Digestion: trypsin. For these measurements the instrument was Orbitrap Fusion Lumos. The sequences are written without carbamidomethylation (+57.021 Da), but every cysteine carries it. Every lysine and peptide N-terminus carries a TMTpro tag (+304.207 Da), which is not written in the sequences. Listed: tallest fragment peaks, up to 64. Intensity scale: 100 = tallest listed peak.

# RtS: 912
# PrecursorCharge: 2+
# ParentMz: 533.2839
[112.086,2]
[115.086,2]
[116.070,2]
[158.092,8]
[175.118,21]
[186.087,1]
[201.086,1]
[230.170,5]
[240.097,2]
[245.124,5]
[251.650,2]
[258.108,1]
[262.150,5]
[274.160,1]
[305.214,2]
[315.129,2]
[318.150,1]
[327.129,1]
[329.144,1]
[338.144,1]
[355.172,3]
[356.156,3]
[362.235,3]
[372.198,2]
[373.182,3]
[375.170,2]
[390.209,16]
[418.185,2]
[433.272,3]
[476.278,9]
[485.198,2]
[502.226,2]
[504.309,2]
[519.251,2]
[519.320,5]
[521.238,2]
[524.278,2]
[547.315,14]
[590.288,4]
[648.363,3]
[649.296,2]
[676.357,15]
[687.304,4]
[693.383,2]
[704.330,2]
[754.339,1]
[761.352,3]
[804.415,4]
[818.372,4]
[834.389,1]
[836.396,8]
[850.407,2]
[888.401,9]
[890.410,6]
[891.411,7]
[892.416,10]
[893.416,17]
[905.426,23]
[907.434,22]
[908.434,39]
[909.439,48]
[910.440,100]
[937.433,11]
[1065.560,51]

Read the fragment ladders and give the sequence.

The precursor at m/z 533.2839 with charge 2+ has a neutral mass of 1064.553 Da.

y series, reading in from the C-terminus, initial value water plus a proton (19.018):
y1 175.118: +156.100 = R
y2 262.150: +87.032 = S
y3 390.209: +128.059 = Q
y4 519.251: +129.042 = E
y5 590.288: +71.037 = A
y6 704.330: +114.042 = N
Final y -> MH+: 361.23 = G with the terminal +304.21

Starting from a proton (1.007), the b series reads from the N-terminus:
b1 362.235: +361.228 = G with the terminal +304.21
b2 476.278: +114.043 = N
b3 547.315: +71.037 = A
b4 676.357: +129.042 = E
b5 804.415: +128.058 = Q
MH+ - H2O - last b ion: 243.13 = possibly R + S (order not shown)

GNAEQSR matches; calculated mass 1064.554 Da.

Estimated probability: 99%
Peaks accounted for: 112.086 (imm(R-NH3)) | 158.092 (y1-NH3) | 175.118 (y1) | 245.124 (y2-NH3) | 262.150 (y2) | 305.214 (whole tag) | 315.129 (NAE internal) | 329.144 (AEQ internal) | 362.235 (b1) | 372.198 (y3-H2O) | 373.182 (y3-NH3) | 390.209 (y3) | 476.278 (b2) | 502.226 (y4-NH3) | 519.251 (y4) | 519.320 (a3) | 524.278 (p-H2O^2) | 547.315 (b3) | 590.288 (y5) | 648.363 (a4) | 676.357 (b4) | 687.304 (y6-NH3) | 704.330 (y6) | 804.415 (b5) | 1065.560 (p)